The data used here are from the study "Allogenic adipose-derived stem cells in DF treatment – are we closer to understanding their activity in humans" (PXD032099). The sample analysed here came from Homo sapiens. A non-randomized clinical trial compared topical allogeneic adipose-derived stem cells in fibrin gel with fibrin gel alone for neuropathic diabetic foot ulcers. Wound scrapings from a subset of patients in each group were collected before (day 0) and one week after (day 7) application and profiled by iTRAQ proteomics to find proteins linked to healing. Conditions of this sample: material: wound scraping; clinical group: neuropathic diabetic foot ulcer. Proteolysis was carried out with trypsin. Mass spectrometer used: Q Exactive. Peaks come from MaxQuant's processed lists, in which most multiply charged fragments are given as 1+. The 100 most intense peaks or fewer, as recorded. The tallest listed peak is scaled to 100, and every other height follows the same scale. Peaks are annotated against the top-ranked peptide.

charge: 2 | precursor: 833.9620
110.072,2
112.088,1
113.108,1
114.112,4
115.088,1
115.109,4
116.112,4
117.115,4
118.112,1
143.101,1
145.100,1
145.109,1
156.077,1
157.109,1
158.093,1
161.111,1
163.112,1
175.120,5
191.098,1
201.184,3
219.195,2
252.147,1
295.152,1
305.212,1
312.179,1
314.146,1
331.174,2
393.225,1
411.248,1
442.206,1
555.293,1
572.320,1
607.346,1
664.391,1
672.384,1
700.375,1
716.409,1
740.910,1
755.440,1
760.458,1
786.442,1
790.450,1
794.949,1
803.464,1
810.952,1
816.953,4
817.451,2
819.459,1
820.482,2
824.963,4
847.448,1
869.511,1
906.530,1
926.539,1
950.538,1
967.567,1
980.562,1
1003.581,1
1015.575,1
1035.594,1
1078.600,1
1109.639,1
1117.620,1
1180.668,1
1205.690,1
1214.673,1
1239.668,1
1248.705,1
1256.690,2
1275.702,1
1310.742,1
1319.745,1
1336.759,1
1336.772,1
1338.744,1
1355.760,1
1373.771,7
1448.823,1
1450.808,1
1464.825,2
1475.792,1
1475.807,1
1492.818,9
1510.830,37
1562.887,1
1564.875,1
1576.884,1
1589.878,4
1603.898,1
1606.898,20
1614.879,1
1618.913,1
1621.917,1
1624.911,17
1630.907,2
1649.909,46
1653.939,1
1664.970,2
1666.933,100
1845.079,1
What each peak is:
imm H	110.072
imm R-NH3	112.088
tag reporter	113.108
tag reporter	114.112
tag reporter	115.109
tag reporter	116.112
tag reporter	117.115
tag reporter	118.112
y1-H2O	157.109
y1-NH3	158.093
y1	175.120
y2-NH3	295.152
y2	312.179
b3-NH3	314.146
b3	331.174
y3	411.248
b5-NH3	442.206
b6-NH3	555.293
b6	572.320
y5-NH3	607.346
a7	672.384
b7	700.375
y14++	790.450
y7-NH3	803.464
precursor-H2O++	824.963
b8	847.448
y8-NH3	950.538
y8	967.567
y9-NH3	1078.600
b12-NH3	1239.668
y11-NH3	1248.705
b12	1256.690
y12-NH3	1319.745
y12	1336.759
b13-NH3	1338.744
b13	1355.760
a14	1464.825
b14-NH3	1475.792
b14	1492.818
precursor	1666.933
Proposed sequence: SSRAGLQFPVGRVHR (probable)
Elemental formula: C72H119N27O19
Matched intensity: 48%
Bonds covered: 8 of 14
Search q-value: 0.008
Neutral mass: 1665.909 Da
Stretches of unproven order: S2-R3, A4-L6, P9-R12